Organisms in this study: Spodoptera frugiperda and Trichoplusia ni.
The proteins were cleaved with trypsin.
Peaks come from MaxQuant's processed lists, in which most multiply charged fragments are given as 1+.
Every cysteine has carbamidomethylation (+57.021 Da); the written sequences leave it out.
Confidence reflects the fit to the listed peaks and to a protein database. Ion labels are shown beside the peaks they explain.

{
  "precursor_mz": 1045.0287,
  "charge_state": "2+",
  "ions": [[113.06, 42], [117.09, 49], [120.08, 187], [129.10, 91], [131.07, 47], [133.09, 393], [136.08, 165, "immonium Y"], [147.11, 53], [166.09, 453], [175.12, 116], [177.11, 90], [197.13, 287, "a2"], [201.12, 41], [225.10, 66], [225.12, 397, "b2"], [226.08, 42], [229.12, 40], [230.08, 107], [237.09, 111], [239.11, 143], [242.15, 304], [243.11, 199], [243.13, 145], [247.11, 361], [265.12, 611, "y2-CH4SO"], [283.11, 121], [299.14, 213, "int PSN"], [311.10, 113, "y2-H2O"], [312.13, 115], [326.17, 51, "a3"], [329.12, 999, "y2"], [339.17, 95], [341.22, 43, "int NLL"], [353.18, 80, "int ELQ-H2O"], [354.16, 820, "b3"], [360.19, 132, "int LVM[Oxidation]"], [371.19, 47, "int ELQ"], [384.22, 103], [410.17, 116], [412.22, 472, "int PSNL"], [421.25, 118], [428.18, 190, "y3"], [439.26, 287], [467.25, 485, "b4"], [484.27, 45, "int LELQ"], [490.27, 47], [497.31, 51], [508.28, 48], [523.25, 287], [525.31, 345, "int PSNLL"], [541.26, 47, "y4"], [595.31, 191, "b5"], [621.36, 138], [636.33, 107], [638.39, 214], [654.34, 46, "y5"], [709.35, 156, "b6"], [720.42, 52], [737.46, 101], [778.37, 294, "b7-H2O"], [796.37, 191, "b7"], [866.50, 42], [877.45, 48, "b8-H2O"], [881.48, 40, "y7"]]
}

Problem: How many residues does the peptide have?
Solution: 18 residues long.

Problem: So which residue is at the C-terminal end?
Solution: Residue: tyrosine (Y).

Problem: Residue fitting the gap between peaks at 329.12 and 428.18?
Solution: Difference 99.06, in line with valine (V) (residue mass 99.07).

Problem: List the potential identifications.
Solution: [Gln->pyro-Glu]-QLELQNSVEPSNLLLVM[Oxidation]Y
Reliability: almost certain, 99%